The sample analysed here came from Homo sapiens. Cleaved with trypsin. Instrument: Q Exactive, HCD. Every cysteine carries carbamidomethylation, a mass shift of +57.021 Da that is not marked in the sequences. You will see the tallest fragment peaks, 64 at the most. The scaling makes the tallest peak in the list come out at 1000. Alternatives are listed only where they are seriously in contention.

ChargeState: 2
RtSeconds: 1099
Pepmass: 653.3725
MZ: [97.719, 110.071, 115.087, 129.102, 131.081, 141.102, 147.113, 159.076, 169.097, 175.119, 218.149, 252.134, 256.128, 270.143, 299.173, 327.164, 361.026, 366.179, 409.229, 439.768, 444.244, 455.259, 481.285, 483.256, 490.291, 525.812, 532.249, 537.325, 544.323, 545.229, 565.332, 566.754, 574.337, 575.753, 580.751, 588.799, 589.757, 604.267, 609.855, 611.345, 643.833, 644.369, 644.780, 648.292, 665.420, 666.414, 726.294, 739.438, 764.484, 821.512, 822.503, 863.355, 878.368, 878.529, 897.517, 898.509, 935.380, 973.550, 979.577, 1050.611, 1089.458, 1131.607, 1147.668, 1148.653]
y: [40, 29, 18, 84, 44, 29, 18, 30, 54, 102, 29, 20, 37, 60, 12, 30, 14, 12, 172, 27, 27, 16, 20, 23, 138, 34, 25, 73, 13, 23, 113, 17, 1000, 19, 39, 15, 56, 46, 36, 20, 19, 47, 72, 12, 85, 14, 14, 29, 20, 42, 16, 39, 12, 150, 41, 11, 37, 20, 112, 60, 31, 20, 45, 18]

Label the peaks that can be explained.
y1 +R 175.119
y3 +PH 409.229
y4 +K 537.325
y5 +K 665.420
y6 +V 764.484
y7 +G 821.512
y8 +G 878.529
y8^2 439.768
y9 +T 979.577
y9^2 490.291
y10 +A 1050.611
y10^2 525.812
y11 +P 1147.668
y11^2 574.337
y12^2 +A 609.855
b2 +SA 159.076
b3 +P 256.128
b4 +A 327.164
b10 897.517
y9-H2O^2 481.285
y11-H2O^2 565.332
a2 131.081
a4 299.173
prec-H2O^2 644.369
int. AP-CO 141.102
int. AP 169.097
int. PAT-H2O 252.134
int. PAT 270.143
int. PATGGV 483.256
imm H 110.071

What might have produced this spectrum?
SAPATGGVKKPHR
Confidence in the match: 99%

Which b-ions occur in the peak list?
b2, b3, b4 and b10.

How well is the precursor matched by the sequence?
-0.7 ppm, based on a calculated m/z of 653.3729.